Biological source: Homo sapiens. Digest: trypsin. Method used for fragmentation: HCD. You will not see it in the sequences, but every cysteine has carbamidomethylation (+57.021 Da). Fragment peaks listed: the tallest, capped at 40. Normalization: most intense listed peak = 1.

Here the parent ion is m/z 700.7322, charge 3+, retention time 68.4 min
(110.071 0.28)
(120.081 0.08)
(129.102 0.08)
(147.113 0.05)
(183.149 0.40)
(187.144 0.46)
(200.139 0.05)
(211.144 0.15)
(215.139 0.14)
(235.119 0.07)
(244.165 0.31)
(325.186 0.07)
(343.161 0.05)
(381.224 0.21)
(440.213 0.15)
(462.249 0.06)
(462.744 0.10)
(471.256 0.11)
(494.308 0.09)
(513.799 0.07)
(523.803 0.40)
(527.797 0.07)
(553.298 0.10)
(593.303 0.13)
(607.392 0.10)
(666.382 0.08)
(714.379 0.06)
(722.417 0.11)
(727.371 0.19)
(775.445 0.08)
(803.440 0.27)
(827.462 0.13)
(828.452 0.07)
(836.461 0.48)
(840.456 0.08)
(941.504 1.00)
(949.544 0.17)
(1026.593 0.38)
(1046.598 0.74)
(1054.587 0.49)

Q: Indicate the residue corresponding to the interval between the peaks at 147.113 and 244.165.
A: Spacing 97.052 -> proline (P), residue mass 97.053.

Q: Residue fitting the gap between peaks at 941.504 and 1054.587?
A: Gap: 113.083 | Match: leucine or isoleucine (L/I) | Residue mass: 113.084

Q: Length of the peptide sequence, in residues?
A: A total of 18 residues.

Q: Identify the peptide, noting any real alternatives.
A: {"TLDDRLLNIPINDIIHPK": "almost certain"}

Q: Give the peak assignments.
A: 110.07: immonium H, 129.10: y1-H2O, 147.11: y1, 183.15: int. IP-CO, 187.14: a2, 211.14: int. IP, 215.14: b2, 235.12: int. HP, 244.17: y2, 325.19: int. NIP, 343.16: int. IND, 381.22: y3, 440.21: int. PIND, 462.25: b8-H2O 2+, 462.74: b8-NH3 2+, 471.26: b8 2+, 494.31: y4, 523.80: y9 2+, 527.80: b9 2+, 553.30: int. PINDI, 607.39: y5, 666.38: int. PINDII, 714.38: b6, 722.42: y6, 827.46: b7, 836.46: y7, 941.50: b8, 949.54: y8, 1026.59: a9, 1046.60: y9, 1054.59: b9

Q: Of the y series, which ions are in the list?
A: y1, y2, y3, y4, y5, y6, y7, y8 and y9.